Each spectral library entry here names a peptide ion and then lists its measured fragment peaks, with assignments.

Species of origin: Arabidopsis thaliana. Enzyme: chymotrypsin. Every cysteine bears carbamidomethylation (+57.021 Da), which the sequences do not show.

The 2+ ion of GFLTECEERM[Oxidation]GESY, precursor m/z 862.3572
269.116 34 y2
318.185 28 b3
401.220 20 b4-H2O
419.232 47 b4
455.183 13 y4
530.262 63 b5-H2O
548.274 48 b5
590.227 19
602.217 27 y5
604.211 19
626.256 16 b10-H2O++
630.248 13
653.245 13 y10++
663.783 21 b11++
690.294 16 b6-H2O
708.309 32 b6
714.296 24
719.300 43 b12-H2O++
728.802 99
748.317 19
758.312 191 y6
772.312 33
821.361 14
833.851 14 y13++
837.351 52 b7
887.361 58 y7
908.326 17
966.386 18 b8
967.391 40
998.400 14 y8-H2O
1016.402 78 y8
1122.491 46 b9
1124.401 13
1139.411 19
1158.425 15 y9-H2O
1176.435 131 y9
1225.443 12
1241.485 15 y10-CH4SO
1269.526 22 b10
1305.479 78 y10
1327.550 37
1338.533 27
1388.522 37 y11-H2O
1391.601 15 b12-CH4SO
1406.523 240 y11
1408.544 34
1427.601 53 a12
1455.560 22
1455.595 200 b12
1478.602 12
1501.616 20 y12-H2O
1519.612 140 y12
1524.619 58 b13-H2O
1542.539 21
1542.634 177 b13
1641.688 46
1659.705 94
1666.671 21 y13
1666.685 21
1677.692 22
1687.684 63
1705.692 216
1723.633 66
1723.706 999 prec
How sure: 99%

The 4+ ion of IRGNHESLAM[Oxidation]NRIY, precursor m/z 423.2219
271.144 71
275.664 141
356.242 147
368.178 62
407.721 81
413.247 103
413.263 136 a4
418.184 130 int(M[Oxidation]NR)
425.227 126
435.239 78
435.564 82
440.242 77
440.747 81
441.258 302 b4
444.572 79
444.898 124
451.266 133 y3
460.231 80
465.902 68 b12+++
466.235 161
480.754 91 b9-H2O++
489.225 75 int(AM[Oxidation]NR)
489.758 183 b9++
494.268 119
503.273 122
510.315 136
531.273 144 int(M[Oxidation]NRI)
533.293 85
538.313 81
548.289 96 y4-NH3
550.322 202 a5
564.274 66
565.309 699 y4
575.298 83
576.280 120
578.317 918 b5
579.333 83
597.347 93
621.324 73
625.348 86
631.321 124
648.346 208 y5-CH4SO
661.350 67
679.367 144 a6
689.339 111
707.359 940 b6
710.438 88
712.343 117 y5
719.386 118 y6-CH4SO
754.385 82
766.403 81
774.432 62
776.376 567 b7-H2O
794.392 999 b7
832.457 65
861.456 213
889.469 440 b8-H2O
907.476 276 b8
1077.570 173
1121.582 90
1273.640 87
1313.683 86
1332.696 389
1378.660 103 b12-NH3
How sure: 99%